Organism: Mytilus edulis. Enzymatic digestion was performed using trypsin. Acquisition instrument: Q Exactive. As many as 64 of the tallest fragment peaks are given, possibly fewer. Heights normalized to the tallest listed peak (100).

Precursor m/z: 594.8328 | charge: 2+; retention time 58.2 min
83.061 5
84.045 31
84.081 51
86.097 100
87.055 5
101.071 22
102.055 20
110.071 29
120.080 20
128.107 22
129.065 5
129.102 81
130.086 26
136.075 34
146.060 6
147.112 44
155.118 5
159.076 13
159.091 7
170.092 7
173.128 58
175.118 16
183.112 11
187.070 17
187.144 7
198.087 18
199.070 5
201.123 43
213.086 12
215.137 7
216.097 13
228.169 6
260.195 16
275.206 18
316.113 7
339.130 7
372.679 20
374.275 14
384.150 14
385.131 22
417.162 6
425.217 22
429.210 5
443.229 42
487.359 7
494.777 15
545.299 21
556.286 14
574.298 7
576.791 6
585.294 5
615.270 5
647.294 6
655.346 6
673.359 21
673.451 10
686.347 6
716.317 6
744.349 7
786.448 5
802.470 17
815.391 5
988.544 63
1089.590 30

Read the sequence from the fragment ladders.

Precursor neutral mass is 1187.651 Da (m/z 594.8328, charge state 2+).

Take water plus a proton (19.018) as the start and read the y series from the C-terminus:
y1 147.112: +128.094 = K
y2 275.206: +128.094 = K
y3 374.275: +99.069 = V
y4 487.359: +113.084 = L/I
y 988.544: +501.185 = residues not identified by this step
y 1089.590: +101.046 = T
Delta mass, final y ion to intact peptide (MH+): 99.07 = V

The b-ion series, read from the N-terminus, with a start of 1.007 (one proton):
b2 201.123: +200.116 = possibly L/I + S, or T + V
b 815.391: +614.268 = residues not identified by this step
Taking water and the last b ion from MH+ leaves 355.26 = residues not identified by this step

The steps fix VT[501.185 Da]LVKK, where a mass stands for residues that they leave open. Mass does not tell L from I, so L stands for either.

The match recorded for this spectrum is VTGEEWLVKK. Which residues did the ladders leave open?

GEEW weighs 501.186, for the gap of 501.185.
Whole peptide: calculated 1187.655 Da, measured 1187.651.

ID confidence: 99%
Fragment assignments: 84.045 imm. E-H2O; 84.081 imm. K-NH3; 86.097 imm. L/I; 102.055 imm. E; 129.102 y1-H2O+; 130.086 y1-NH3+; 147.112 y1+; 159.076 int(TG); 159.091 imm. W; 173.128 a2+; 183.112 b2-H2O+; 187.070 int(GE); 201.123 b2+; 228.169 int(VK); 275.206 y2+; 316.113 int(GEE); 374.275 y3+; 417.162 int(TGEE); 429.210 int(EWL); 487.359 y4+; 494.777 y8++; 545.299 y9++; 815.391 b7+; 988.544 y8+; 1089.590 y9+